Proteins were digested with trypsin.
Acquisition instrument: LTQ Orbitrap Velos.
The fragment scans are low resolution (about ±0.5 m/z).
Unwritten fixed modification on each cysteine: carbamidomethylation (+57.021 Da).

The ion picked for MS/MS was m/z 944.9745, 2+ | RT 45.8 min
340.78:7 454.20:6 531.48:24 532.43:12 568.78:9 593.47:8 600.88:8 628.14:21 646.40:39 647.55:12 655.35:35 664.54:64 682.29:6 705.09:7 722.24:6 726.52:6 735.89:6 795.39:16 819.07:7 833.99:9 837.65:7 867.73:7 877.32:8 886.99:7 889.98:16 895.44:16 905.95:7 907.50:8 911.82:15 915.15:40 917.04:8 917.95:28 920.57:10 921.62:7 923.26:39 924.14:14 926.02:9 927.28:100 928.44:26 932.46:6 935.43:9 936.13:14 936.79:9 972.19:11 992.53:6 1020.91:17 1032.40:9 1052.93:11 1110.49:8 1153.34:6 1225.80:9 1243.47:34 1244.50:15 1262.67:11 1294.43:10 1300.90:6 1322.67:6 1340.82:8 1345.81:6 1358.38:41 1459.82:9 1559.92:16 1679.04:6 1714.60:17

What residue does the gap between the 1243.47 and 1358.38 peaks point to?
The peaks are 114.91 apart, matching aspartate (D) with residue mass 115.03.

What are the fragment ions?
y5+	646.40
y10++	664.54
y12++ +FD	795.39
b9+	1243.47
b10+ +D	1358.38
b13+ +AER	1714.60
y5-H2O+	628.14
y10-H2O++	655.35
b6-H2O+	819.07
b8-H2O+	1110.49
p-H2O++	936.13
y5+ iso1	647.55
b9+ iso1	1244.50

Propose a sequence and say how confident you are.
IWFDKFKYDDAERR, near certain

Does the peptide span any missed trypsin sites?
Missed sites: 3, after K5, K7 and R13.

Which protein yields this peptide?
Elongation factor 1-delta (EEF1D, P29692), residues 11 to 24.